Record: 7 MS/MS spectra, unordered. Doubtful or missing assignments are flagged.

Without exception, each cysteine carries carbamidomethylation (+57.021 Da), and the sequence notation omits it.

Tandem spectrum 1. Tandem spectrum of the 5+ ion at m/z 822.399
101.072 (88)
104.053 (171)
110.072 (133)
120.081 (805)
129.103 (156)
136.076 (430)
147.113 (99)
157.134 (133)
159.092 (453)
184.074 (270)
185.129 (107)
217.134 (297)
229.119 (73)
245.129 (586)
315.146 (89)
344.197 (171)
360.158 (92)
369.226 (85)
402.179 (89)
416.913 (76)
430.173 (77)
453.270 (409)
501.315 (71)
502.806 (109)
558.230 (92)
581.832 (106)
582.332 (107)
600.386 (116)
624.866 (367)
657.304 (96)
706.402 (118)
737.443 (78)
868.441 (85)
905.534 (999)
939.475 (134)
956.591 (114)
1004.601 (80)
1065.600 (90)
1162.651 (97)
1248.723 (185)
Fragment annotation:
101.072  a2
104.053  immonium M
110.072  immonium H
120.081  immonium F
129.103  y1-H2O
136.076  immonium Y
147.113  y1
157.134  int LA-CO
159.092  immonium W
185.129  int LA
217.134  int PF-CO
245.129  int PF
315.146  int WQ
344.197  int PFV
369.226  y6^2+
402.179  a4
416.913  y11^3+
430.173  b4
453.270  y8^2+
501.315  y4
502.806  y9^2+
558.230  b5
600.386  y5
624.866  y11^2+
657.304  b6
706.402  y12^2+
737.443  y6
905.534  y8
1004.601  y9
1248.723  y11
Sequence: AGDWQVGDCLAQWWRPNFETFMYPFVPAHVTRPK with an M+1 precursor (0.80); alternatively AGDWQVGDCLAQWWRPN(deam)FETFMYPFVPAHVTRPK (0.05)

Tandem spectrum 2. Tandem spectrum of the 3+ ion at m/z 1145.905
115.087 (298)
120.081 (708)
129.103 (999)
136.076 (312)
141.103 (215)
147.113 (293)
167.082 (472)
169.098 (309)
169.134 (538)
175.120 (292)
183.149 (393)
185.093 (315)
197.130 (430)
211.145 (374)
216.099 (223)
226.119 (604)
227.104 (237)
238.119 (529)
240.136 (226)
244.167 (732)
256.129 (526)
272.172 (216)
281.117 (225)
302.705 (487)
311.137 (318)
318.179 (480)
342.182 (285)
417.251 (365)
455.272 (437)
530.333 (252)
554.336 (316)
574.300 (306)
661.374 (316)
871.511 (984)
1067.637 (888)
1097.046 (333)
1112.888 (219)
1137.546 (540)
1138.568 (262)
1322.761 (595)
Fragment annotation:
129.103  y1-H2O
136.076  immonium Y
147.113  y1
211.145  b2-NH3
238.119  int PSA-H2O
256.129  int PSA
318.179  y3
417.251  y4
455.272  int PIML
530.333  y5
554.336  int PIMLV
661.374  y6
871.511  y8
1067.637  y10
1137.546  b11
1322.761  y13
Sequence: VKESTSSPSAYPGSS(ph)PLAATNPSAPVPIMLVGNK with an M+1 precursor (0.65); alternatively VKESTSSPSAYPGS(ph)SPLAATNPSAPVPIMLVGNK with an M+1 precursor (0.15); alternatively VKESTSSPSAYPGSSPLAAT(ph)NPSAPVPIMLVGNK with an M+1 precursor (0.05)

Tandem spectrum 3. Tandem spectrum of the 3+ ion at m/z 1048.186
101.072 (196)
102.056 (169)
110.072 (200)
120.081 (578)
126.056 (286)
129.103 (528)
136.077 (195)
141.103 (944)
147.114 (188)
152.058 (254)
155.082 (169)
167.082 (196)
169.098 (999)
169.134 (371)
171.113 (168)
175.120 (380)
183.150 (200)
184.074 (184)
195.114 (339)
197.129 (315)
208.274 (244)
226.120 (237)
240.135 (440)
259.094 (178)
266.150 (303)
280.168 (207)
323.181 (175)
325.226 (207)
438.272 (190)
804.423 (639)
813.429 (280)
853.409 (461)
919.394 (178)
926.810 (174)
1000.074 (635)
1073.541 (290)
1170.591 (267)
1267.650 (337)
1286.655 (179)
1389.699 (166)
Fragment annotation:
101.072  immonium Q
110.072  immonium H
136.077  immonium Y
141.103  a2
169.098  b2
175.120  y1
266.150  b3
804.423  y16-H3PO4^2+
853.409  y16^2+
1170.591  y12-H3PO4
1267.650  y13-H3PO4
Sequence: APPPPPLQQVSAHDPRSPSLAS(ph)GPGPSPYR with an M+2 precursor (0.30); alternatively APPPPPLQQVSAHDPRSPSLASGPGPS(ph)PYR with an M+2 precursor (0.25)

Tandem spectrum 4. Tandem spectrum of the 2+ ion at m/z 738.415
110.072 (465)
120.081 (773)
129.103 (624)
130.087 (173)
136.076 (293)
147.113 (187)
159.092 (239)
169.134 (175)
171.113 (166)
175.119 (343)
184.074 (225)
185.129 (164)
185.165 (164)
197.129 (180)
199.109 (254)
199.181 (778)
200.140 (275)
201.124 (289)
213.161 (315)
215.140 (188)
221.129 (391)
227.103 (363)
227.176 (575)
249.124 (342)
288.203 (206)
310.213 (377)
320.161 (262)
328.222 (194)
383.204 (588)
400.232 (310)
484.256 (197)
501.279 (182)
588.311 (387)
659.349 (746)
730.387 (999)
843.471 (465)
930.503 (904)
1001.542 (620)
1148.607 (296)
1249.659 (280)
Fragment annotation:
120.081  immonium F
171.113  int TP-CO
185.129  int LA
197.129  int LT-H2O
199.109  int TP
199.181  a2
201.124  int SL
215.140  int LT
221.129  int TF-CO
227.176  b2
249.124  int TF
310.213  b3-H2O
320.161  int TFA
328.222  b3
383.204  y3-NH3
400.232  y3
484.256  y4-NH3
501.279  y4
588.311  y5
659.349  y6
730.387  y7
843.471  y8
930.503  y9
1001.542  y10
1148.607  y11
1249.659  y12
Sequence: LLTFASLAASTPNR(me) (0.50)

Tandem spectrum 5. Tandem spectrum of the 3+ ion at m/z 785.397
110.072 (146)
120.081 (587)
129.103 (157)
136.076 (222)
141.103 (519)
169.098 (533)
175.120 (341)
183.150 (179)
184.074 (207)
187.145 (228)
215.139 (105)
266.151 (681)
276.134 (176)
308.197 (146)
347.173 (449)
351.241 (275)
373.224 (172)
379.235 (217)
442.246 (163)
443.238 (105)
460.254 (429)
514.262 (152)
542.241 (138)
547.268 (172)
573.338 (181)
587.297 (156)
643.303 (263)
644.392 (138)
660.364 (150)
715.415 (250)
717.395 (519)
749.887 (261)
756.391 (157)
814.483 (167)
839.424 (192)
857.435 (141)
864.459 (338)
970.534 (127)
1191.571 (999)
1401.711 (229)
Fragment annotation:
120.081  immonium F
175.120  y1
373.224  y3
442.246  y4-H2O
460.254  y4
514.262  b4
573.338  y5
643.303  b5
660.364  y6
717.395  y7
756.391  b6
839.424  b7-H2O
857.435  b7
864.459  y8
970.534  b8
Sequence: RELDEITLSNGNFFGSLSPTR with an M+1 precursor (0.65); alternatively RELDEITLSN(deam)GNFFGSLSPTR (0.30)

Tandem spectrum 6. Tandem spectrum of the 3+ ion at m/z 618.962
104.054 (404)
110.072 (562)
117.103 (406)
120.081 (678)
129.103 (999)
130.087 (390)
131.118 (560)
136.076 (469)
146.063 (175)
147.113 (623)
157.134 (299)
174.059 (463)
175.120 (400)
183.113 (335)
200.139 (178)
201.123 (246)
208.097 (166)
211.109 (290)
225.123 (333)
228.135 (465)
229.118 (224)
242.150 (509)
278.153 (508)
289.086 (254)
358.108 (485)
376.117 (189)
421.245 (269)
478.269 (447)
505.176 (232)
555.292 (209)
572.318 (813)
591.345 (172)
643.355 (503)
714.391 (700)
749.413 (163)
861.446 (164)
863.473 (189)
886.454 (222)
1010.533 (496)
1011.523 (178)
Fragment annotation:
104.054  immonium M
110.072  immonium H
120.081  immonium F
129.103  y1-H2O
130.087  y1-NH3
136.076  immonium Y
147.113  y1
225.123  b2-NH3
242.150  b2
278.153  y2
886.454  y7
Sequence: IQVESGGCHGFQYLMK with an M+1 precursor (0.90)
Chemical formula: C81H124N22O24S2 | Order not shown by the fragments: I1-Q2, V3-H9, G10-L14

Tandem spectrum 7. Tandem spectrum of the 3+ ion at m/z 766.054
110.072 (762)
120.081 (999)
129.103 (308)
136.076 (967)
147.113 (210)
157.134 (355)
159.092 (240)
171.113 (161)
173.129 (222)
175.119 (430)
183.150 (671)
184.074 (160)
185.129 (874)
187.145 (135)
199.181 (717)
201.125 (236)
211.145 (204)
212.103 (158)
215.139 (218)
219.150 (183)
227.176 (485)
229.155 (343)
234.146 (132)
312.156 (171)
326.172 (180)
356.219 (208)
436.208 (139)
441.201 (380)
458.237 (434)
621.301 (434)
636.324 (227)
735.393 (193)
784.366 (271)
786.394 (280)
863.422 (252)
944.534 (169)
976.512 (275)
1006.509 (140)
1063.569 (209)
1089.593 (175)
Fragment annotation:
129.103  y1-H2O
147.113  y1
157.134  a2
159.092  immonium W
185.129  b2
636.324  y10-H2O^2+
786.394  y13^2+
944.534  y7
Sequence: IAVPIDDPNADTEWNDILRK with an M+1 precursor (0.35)

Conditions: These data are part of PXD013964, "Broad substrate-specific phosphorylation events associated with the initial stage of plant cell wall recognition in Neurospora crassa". Taxonomy: Neurospora crassa. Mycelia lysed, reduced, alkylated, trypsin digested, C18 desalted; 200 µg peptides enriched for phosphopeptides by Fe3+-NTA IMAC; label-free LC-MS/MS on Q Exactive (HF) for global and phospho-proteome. Digestion of the proteins employed trypsin.